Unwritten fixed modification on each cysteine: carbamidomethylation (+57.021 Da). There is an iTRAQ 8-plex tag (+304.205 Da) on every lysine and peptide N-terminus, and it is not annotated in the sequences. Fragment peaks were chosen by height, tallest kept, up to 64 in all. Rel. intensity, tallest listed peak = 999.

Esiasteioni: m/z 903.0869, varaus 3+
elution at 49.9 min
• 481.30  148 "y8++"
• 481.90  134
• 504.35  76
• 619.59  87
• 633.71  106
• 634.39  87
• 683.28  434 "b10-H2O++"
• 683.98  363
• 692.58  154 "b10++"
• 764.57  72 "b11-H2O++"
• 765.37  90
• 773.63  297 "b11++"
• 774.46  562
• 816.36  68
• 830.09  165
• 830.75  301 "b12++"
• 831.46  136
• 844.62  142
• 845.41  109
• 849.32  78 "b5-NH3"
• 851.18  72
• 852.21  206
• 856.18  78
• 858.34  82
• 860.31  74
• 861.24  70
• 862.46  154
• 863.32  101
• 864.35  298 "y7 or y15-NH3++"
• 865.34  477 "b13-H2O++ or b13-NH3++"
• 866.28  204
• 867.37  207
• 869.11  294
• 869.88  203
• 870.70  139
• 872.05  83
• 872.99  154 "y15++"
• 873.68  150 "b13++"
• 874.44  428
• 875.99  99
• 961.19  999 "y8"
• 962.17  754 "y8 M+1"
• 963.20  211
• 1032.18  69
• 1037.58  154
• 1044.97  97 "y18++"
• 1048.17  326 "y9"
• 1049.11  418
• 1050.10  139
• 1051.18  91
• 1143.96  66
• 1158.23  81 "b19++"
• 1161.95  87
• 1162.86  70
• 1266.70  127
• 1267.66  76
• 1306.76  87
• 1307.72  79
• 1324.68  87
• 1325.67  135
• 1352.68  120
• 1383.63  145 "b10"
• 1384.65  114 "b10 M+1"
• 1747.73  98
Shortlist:
1. QADSCPYGTVYLSPPADTSW(diox)R	0.35

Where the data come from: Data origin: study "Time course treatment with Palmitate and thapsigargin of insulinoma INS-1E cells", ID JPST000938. The sample is from Rattus rattus. Sample conditions: material: INS-1E insulinoma cells; strain: INS-1E. Proteins were subjected to digestion with trypsin. Measured on LTQ Orbitrap Velos (CID). MS2 resolution: low (0.5 m/z tolerance).